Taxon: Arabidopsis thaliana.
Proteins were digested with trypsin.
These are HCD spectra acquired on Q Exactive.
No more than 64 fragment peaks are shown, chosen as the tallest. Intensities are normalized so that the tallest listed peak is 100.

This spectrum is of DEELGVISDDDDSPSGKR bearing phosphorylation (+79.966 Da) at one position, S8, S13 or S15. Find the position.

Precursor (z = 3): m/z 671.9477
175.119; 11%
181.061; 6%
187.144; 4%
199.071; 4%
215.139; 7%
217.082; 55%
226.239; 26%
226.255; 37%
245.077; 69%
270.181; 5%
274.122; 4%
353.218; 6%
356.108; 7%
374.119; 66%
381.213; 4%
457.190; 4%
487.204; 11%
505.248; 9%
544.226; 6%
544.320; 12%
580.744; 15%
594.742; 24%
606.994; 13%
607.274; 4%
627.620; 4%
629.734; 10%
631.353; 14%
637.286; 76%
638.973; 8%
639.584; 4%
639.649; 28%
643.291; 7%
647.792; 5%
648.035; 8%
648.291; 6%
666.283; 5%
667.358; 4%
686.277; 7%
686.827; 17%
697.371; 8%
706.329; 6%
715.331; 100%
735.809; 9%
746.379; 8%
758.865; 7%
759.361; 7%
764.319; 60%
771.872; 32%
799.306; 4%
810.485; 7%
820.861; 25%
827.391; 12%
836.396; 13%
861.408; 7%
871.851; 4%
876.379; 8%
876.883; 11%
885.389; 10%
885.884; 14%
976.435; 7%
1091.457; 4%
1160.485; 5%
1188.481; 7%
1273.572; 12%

The residue carrying it is S8: DEELGVIS[Phospho]DDDDSPSGKR. y6+ at 631.353, y7+ at 746.379 and y8+ at 861.408 will fit S8 but will not fit S13. The ions y5+ at 544.320, y6+ at 631.353 and y7+ at 746.379 fit S8 and not S15.

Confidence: 0.99
Peak labels: [(175.119, "y1+"), (217.082, "a2+"), (245.077, "b2+"), (270.181, "internal LGV"), (356.108, "b3-H2O+"), (374.119, "b3+"), (487.204, "b4+"), (544.226, "b5+"), (544.320, "y5+"), (580.744, "y11-H3PO4++"), (629.734, "y11++"), (631.353, "y6+"), (637.286, "y12-H3PO4++"), (643.291, "b6+"), (686.277, "y12++"), (686.827, "y13-H3PO4++"), (715.331, "y14-H3PO4++"), (735.809, "y13++"), (746.379, "y7+"), (764.319, "y14++"), (771.872, "y15-H3PO4++"), (820.861, "y15++"), (836.396, "y16-H3PO4++"), (861.408, "y8+"), (876.379, "y16-H2O++"), (876.883, "y16-H2O++ iso1"), (885.389, "y16++"), (885.884, "y16++ iso1"), (976.435, "y9+"), (1091.457, "y10+"), (1160.485, "y11-H3PO4+"), (1273.572, "y12-H3PO4+")]